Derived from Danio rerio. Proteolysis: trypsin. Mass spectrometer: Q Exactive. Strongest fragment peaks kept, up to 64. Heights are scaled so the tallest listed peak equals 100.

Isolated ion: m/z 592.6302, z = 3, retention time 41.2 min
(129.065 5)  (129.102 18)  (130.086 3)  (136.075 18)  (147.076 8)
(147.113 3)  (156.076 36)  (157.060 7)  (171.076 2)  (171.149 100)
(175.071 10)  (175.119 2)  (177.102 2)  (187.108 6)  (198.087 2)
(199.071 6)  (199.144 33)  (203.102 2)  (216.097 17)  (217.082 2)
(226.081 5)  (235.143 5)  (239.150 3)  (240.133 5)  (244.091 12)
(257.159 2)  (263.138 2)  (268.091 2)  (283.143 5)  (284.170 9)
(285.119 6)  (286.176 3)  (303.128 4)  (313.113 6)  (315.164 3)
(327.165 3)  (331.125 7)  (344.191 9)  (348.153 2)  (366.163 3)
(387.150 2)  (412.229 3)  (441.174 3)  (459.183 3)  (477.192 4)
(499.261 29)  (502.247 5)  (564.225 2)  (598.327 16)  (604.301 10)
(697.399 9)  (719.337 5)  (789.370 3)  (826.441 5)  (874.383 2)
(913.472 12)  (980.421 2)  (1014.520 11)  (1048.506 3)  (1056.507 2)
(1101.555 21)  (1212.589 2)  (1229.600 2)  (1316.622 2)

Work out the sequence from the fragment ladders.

Charge 3+ and m/z 592.6302 put the neutral mass of the precursor at 1774.869 Da.

Series: y; read from: C-terminus; start: water plus a proton (19.018):
y1 156.076: +137.058 = H
y2 284.170: +128.094 = K
y3 412.229: +128.059 = Q
y4 499.261: +87.032 = S
y5 598.327: +99.066 = V
y6 697.399: +99.072 = V
y7 826.441: +129.042 = E
y8 913.472: +87.031 = S
y9 1014.520: +101.048 = T
y10 1101.555: +87.035 = S
y11 1229.600: +128.045 = Q
Gap between the last y ion and the whole peptide (MH+): 546.28 = an unread stretch

b series, N-terminal residue first, counted from a proton (1.007):
b2 199.144: +198.137 = a mass that would fit V + V
b3 286.176: +87.032 = S

Across the two ladders, b 286.176 to the complement of y 1229.600: 261.11 = a mass that would fit F + N

Putting the steps together: [198.137 Da]S[261.11 Da]QSTSEVVSQKH. This is not a full sequence.

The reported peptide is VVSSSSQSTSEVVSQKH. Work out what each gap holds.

198.137 = VV (calculated 198.137)
261.11 = SSS (calculated 261.096)
Its calculated mass is 1774.870 Da, and the precursor gives 1774.869.

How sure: 0.99
Ion assignments: {"int(SS-CO)": 147.08, "y1": 156.08, "int(SS-H2O)": 157.06, "a2": 171.15, "int(SS)": 175.07, "int(VS)": 187.11, "int(SQ-H2O)": 198.09, "int(SE-H2O)": 199.07, "b2": 199.14, "int(SQ)": 216.10, "int(SE)": 217.08, "int(QK)": 257.16, "y2": 284.17, "int(SSQ-H2O)": 285.12, "b3": 286.18, "int(SSQ)": 303.13, "int(VSQ)": 315.16, "int(SQK)": 344.19, "y3": 412.23, "y4": 499.26, "y5": 598.33, "y6": 697.40, "y15 2+": 789.37, "y7": 826.44, "y8": 913.47, "y9": 1014.52, "y10": 1101.56, "y11-NH3": 1212.59, "y11": 1229.60}